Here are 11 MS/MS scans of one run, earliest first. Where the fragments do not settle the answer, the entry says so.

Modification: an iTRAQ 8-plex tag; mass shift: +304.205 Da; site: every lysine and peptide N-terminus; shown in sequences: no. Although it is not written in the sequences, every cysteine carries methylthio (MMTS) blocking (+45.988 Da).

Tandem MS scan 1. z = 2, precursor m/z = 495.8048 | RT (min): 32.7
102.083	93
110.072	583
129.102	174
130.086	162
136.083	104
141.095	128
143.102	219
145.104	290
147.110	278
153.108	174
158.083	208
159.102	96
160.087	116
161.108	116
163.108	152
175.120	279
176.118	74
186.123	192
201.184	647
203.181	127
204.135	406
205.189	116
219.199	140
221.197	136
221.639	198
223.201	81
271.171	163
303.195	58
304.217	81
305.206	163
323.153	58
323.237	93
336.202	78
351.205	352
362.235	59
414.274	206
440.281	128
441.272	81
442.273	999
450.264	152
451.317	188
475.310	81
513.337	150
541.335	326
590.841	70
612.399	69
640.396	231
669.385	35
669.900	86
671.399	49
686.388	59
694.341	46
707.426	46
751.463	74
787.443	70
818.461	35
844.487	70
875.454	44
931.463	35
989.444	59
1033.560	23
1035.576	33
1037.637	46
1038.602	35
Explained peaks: -
Putative IDs: unknown

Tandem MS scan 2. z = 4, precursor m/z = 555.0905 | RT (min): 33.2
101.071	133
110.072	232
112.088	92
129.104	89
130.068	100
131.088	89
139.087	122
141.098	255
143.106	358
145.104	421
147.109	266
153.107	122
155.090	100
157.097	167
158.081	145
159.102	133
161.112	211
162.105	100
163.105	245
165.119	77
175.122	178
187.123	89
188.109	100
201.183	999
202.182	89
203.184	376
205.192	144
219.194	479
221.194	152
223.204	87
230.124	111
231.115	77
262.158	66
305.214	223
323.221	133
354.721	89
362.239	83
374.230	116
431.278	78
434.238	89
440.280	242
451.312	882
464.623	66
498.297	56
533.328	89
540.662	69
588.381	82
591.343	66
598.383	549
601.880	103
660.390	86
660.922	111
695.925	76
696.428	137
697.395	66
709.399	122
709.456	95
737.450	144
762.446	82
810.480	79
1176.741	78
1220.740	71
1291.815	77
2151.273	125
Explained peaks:
451.312 y1+ +K
598.383 y2+ +F
1220.740 b5+
695.925 b7++ +VA
810.480 b9++ +TQ
540.662 b9+++
709.399 y3-NH3+
601.880 b5-H2O++
737.450 b8-H2O++
101.071 imm(Q)
Putative IDs: {"KRPETVATQFK": "45%"}

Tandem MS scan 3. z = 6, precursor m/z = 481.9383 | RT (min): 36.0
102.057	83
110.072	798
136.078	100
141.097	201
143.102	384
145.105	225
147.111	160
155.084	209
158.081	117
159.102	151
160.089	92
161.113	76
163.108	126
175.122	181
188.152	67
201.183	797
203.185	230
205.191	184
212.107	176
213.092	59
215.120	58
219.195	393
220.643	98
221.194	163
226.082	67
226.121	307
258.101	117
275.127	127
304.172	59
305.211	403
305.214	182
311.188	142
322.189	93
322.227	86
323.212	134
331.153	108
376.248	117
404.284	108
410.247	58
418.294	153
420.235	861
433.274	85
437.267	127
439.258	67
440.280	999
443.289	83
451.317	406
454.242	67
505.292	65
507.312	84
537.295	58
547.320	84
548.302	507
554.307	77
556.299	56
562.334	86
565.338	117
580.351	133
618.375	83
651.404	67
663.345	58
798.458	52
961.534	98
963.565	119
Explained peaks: -
Putative IDs: no reliable match

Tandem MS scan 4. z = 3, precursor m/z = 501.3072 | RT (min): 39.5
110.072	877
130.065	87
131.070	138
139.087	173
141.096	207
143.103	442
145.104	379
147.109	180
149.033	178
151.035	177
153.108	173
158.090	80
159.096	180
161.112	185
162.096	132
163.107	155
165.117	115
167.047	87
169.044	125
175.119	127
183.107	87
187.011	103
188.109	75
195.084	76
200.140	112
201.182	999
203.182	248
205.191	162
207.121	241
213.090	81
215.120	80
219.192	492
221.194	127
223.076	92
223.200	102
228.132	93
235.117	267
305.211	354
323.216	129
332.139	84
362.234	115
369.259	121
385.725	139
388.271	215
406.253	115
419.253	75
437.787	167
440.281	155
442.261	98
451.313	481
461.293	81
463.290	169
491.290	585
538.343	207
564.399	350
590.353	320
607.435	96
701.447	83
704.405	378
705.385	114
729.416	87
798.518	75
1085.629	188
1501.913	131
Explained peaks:
564.399 y2+ +KL
798.518 y4+ +PH
491.290 b1+ +W
590.353 b2+ +V
704.405 b3+ +N
463.290 a1+
1501.913 precursor+
110.072 imm(H)
305.211 intact tag
Putative IDs: {"WVNPHKL": "30%"}

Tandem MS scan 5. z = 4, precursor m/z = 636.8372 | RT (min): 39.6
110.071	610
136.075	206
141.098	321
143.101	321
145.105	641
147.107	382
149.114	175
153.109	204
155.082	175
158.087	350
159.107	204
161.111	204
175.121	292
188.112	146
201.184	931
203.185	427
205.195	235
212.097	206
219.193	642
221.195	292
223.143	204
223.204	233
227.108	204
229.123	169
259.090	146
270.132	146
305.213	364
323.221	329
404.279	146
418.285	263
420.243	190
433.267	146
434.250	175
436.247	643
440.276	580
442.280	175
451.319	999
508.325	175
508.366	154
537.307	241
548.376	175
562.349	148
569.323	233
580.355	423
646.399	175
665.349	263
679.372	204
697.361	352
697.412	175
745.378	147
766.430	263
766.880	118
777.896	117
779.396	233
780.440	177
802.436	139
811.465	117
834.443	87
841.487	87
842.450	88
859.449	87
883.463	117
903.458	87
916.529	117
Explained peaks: -
Putative IDs: none found

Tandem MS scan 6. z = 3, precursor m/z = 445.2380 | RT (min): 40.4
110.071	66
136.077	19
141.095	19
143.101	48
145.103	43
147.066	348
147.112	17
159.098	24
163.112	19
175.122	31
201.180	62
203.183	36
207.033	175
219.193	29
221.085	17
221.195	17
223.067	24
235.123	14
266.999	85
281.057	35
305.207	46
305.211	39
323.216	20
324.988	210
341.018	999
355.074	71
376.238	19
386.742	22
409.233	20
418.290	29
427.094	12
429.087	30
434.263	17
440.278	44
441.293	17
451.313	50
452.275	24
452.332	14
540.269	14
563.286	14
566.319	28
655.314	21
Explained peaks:
175.122 y1+ +R
409.233 y3+ +PH
540.269 y4+ +M
452.275 b1+ +F
566.319 b2+ +N
110.071 imm(H)
305.211 intact tag
Putative IDs: {"FNIDMPHR": "90%"}

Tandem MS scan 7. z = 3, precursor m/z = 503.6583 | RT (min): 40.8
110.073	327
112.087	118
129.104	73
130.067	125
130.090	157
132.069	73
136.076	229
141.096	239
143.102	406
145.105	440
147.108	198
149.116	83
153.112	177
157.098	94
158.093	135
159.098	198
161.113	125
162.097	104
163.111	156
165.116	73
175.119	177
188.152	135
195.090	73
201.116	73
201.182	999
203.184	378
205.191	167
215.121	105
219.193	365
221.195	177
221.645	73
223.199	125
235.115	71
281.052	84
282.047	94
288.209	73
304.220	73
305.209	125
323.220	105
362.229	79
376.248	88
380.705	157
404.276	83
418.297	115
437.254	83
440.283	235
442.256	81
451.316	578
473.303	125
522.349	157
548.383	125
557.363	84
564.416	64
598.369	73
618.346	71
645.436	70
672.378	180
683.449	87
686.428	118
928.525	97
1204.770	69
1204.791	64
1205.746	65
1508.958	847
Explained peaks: -
Putative IDs: not identified

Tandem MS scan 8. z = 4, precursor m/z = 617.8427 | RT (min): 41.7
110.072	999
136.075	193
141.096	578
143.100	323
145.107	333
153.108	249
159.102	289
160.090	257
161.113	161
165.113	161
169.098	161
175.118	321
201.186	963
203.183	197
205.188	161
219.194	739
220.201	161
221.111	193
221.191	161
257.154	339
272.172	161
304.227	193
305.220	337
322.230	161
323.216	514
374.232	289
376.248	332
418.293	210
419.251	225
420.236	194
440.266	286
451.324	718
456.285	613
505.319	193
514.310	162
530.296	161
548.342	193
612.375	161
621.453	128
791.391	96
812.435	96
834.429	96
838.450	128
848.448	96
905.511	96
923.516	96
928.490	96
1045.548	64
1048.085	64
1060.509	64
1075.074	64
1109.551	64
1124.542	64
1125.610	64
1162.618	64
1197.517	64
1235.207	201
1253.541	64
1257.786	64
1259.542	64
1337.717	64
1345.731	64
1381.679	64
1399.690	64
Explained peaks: -
Putative IDs: unassigned

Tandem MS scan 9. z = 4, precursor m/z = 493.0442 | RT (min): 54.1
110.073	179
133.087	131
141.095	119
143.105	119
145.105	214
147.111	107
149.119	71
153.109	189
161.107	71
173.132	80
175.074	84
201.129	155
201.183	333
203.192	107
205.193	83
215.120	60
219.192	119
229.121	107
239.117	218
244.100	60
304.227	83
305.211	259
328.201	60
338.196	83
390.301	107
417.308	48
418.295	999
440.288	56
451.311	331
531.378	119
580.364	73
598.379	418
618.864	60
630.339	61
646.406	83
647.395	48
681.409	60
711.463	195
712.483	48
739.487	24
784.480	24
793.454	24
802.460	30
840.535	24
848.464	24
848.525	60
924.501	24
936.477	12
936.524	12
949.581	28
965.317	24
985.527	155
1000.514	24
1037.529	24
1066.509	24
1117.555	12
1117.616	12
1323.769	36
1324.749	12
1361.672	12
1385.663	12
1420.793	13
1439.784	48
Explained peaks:
451.311 y1+ +K
598.379 y2+ +F
711.463 y3+ +L
848.525 y4+ +H
949.581 y5+ +T
618.864 y8++ +STV
1323.769 y9+ +S
418.295 b1+ +L
531.378 b2+ +L
646.406 b3+ +D
1420.793 y10-H2O+
802.460 b5-H2O+
390.301 a1+
110.073 imm(H)
305.211 intact tag
Putative IDs: {"LLDSSTVTHLFK": "99%"}

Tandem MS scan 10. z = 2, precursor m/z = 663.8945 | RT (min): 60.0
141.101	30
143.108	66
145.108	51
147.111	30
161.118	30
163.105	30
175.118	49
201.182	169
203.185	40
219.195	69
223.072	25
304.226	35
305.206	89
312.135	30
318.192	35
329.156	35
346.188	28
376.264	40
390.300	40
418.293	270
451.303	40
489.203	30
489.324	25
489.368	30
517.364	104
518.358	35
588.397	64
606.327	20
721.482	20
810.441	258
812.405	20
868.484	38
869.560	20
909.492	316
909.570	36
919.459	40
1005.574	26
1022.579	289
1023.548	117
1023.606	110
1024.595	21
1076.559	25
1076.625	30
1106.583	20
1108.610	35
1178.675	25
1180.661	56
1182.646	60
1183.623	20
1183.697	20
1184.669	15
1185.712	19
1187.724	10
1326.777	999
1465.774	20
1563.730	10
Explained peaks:
175.118 y1+ +R
346.188 y3+ +NG
606.327 y5+ +FL
810.441 y7+ +FG
909.492 y8+ +V
418.293 b1+ +L
517.364 b2+ +V
329.156 y3-NH3+
390.300 a1+
489.368 a2+
1326.777 precursor+
Putative IDs: {"LVFGFLNGR": "95%"}

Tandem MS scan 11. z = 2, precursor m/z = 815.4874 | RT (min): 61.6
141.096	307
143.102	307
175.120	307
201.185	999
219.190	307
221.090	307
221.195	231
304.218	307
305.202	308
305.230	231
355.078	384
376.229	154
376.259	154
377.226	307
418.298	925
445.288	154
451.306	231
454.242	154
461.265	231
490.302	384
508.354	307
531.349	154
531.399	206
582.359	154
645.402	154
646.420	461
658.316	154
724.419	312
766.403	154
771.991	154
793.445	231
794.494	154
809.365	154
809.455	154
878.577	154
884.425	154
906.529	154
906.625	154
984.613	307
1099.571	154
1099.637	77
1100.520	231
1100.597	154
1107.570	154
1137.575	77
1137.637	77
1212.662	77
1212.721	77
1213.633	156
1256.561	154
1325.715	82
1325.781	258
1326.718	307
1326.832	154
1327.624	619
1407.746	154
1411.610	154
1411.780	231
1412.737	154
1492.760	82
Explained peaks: -
Putative IDs: no confident match

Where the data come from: Sample: Homo sapiens. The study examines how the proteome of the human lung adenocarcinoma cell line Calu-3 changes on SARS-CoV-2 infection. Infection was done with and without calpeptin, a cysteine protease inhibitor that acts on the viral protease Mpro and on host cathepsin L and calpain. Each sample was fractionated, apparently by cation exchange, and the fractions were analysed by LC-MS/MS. Recorded for this sample: strain: Calu-3; material: cells. Cleavage enzyme: trypsin. The data come from TripleTOF 5600.